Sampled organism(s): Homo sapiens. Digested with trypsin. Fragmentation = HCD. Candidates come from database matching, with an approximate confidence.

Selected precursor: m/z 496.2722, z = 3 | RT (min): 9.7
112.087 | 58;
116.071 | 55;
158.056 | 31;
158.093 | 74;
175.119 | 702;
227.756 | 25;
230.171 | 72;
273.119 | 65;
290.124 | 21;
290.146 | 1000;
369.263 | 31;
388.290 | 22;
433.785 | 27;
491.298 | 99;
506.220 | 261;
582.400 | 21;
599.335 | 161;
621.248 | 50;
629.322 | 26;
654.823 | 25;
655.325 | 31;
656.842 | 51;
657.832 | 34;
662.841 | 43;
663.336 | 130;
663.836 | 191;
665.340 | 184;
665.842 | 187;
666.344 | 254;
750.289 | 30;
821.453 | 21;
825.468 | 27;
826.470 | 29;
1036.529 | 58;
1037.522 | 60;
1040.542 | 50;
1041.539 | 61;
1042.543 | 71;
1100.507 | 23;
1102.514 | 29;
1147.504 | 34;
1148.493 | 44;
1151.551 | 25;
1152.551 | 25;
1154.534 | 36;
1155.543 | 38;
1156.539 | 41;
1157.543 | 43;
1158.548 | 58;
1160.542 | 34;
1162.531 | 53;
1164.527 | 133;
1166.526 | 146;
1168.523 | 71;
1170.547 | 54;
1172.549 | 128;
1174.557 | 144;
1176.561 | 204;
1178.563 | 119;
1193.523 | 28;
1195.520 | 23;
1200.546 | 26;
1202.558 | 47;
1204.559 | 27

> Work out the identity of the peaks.
175.119 y1 +R, 290.146 y2 +D, 506.220 y4 +TD, 621.248 y5 +D, 750.289 y6 +E, 369.263 b1^2 +[TMTpro]-K[TMTpro], 433.785 b2^2 +E, 491.298 b3^2 +D, 599.335 b5^2 +TD, 656.842 b6^2 +D, 158.093 y1-NH3, 273.119 y2-NH3, 112.087 immonium R-NH3

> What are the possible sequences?
[TMTpro]-K[TMTpro]EDTDDR 0.99

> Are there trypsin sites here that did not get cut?
1 found, after K1.

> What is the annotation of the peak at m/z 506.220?
The annotation at m/z 506.220 is y4, which stands for the last 4 residues (TDDR), charge 1+.

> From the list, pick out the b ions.
b1, b2, b3, b5 and b6.

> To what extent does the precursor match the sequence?
Calculated m/z: 496.2713; error: +1.8 ppm.